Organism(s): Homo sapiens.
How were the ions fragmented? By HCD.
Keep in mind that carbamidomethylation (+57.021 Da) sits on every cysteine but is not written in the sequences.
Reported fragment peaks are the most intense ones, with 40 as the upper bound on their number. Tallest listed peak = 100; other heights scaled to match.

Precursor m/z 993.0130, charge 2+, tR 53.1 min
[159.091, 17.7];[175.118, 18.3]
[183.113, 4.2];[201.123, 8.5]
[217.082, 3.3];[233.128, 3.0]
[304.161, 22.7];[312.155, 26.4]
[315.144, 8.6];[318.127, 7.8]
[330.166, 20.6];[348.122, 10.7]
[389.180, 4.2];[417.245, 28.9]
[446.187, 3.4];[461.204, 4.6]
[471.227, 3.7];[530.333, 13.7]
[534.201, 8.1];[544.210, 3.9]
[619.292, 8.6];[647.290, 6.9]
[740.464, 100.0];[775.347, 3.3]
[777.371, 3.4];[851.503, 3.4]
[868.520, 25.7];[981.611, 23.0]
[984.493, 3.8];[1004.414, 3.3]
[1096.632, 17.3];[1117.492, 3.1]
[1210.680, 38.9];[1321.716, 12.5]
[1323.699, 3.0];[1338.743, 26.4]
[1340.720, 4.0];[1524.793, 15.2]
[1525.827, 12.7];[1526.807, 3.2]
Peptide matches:
1) ISEMWQNDLQPLLIER (prob. 0.99)
Mods: none
Formula: C88H141N23O27S
Monoisotopic mass: 1984.0088 Da
Mass error: +1.3 ppm
Share of listed intensity explained: 93%
Bonds covered: 13 of 15
Protein: Glutaminyl-peptide cyclotransferase (QPCT, Q16769)
Neutral mass: 1984.011 Da
Order taken from the database: I1-S2, P11-L12
Ions assigned:
[159.091, 17.7] (imm(W));[175.118, 18.3] (y1)
[183.113, 4.2] (b2-H2O);[201.123, 8.5] (b2)
[217.082, 3.3] (internal-SE);[233.128, 3.0] (none)
[304.161, 22.7] (y2);[312.155, 26.4] (b3-H2O)
[315.144, 8.6] (internal-WQ);[318.127, 7.8] (internal-MW)
[330.166, 20.6] (b3);[348.122, 10.7] (internal-SEM)
[389.180, 4.2] (none);[417.245, 28.9] (y3)
[446.187, 3.4] (internal-MWQ);[461.204, 4.6] (b4)
[471.227, 3.7] (none);[530.333, 13.7] (y4)
[534.201, 8.1] (internal-SEMW);[544.210, 3.9] (internal-WQND)
[619.292, 8.6] (a5);[647.290, 6.9] (b5)
[740.464, 100.0] (y6);[775.347, 3.3] (b6)
[777.371, 3.4] (none);[851.503, 3.4] (y7-NH3)
[868.520, 25.7] (y7);[981.611, 23.0] (y8)
[984.493, 3.8] (prec-NH3 2+);[1004.414, 3.3] (b8)
[1096.632, 17.3] (y9);[1117.492, 3.1] (b9)
[1210.680, 38.9] (y10);[1321.716, 12.5] (y11-NH3)
[1323.699, 3.0] (none);[1338.743, 26.4] (y11)
[1340.720, 4.0] (none);[1524.793, 15.2] (y12)
[1525.827, 12.7] (none);[1526.807, 3.2] (none)